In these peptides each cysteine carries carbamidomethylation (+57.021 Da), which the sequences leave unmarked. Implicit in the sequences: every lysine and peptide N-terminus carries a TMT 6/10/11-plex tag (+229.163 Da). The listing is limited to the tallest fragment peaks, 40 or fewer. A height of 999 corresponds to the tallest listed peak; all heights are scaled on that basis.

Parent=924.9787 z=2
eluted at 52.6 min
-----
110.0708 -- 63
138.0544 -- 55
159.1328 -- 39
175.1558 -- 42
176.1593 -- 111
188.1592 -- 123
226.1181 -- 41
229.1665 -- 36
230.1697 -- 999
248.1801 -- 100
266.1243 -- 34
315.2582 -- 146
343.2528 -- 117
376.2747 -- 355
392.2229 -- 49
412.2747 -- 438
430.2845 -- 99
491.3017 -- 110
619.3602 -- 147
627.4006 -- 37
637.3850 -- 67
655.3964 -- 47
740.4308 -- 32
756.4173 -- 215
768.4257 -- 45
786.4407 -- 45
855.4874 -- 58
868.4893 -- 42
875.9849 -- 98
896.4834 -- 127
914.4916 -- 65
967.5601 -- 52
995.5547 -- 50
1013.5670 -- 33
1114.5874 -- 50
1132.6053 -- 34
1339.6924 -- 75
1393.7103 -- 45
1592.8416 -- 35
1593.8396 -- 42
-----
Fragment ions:
immonium H: 110.0708
int(PQ): 226.1181
whole tag: 230.1697
int(HQ): 266.1243
a1: 315.2582
b1: 343.2528
y1: 376.2747
b2-H3PO4: 412.2747
y2: 491.3017
y3: 619.3602
b4-H3PO4: 637.3850
y4: 756.4173
b5-H3PO4: 768.4257
y5: 855.4874
parent-H3PO4²⁺: 875.9849
b6-H3PO4: 896.4834
b7-H3PO4: 995.5547
y7: 1114.5874
b8-H3PO4: 1132.6053
y9: 1339.6924
Match: LS[+79.9663]PQMQVHQDK
P(correct): 99%
Elemental formula: C71[13C]8H132N19[15N]2O25PS
Error: +3.1 ppm
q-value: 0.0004
Source protein: Nucleosome-remodeling factor subunit BPTF (BPTF, Q12830)
Observed mass: 1847.943 Da

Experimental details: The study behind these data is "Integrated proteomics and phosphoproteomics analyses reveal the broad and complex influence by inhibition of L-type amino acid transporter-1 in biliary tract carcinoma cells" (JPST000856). The sample derives from Homo sapiens. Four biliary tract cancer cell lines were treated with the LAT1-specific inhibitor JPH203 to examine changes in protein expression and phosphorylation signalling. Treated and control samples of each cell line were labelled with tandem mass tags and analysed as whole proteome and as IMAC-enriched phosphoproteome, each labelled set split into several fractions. Recorded for this sample: strain: KKU-213; material: biliary tract cancer cells; extract: IMAC phosphopeptide enrichment. The peptides result from digestion with trypsin. Measured on Q Exactive.